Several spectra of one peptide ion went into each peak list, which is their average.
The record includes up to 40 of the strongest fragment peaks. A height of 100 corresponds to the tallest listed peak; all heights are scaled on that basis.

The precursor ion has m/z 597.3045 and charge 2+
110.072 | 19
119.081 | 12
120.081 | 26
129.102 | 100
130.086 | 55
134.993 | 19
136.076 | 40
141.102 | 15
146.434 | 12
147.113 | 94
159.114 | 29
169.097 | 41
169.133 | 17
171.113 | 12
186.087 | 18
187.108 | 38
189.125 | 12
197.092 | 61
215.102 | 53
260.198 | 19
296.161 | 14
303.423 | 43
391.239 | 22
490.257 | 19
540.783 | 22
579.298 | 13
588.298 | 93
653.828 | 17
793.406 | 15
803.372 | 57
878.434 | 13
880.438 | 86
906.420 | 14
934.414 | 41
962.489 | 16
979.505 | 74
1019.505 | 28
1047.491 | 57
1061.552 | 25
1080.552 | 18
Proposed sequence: (+42.01)-ATVSMRDMLK
Confidence: confident
PTMs: acetylation on the N-terminus
Molecular formula: C49H88N14O16S2
Bonds covered: 7 of 9
Order taken from the database: M5-D7
Peak labels: y1-H2O 129.10, y1-NH3 130.09, y1 147.11, a2 187.11, b2-H2O 197.09, b2 215.10, y2 260.20, b3-H2O 296.16, y3 391.24, y8^2+ 490.26, y9^2+ 540.78, precursor-H2O^2+ 588.30, y6 793.41, b7 803.37, y7 880.44, a8 906.42, b8 934.41, y8-NH3 962.49, y8 979.51, a9 1019.51, b9 1047.49, y9 1080.55

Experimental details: Derived from Escherichia coli. These are HCD spectra.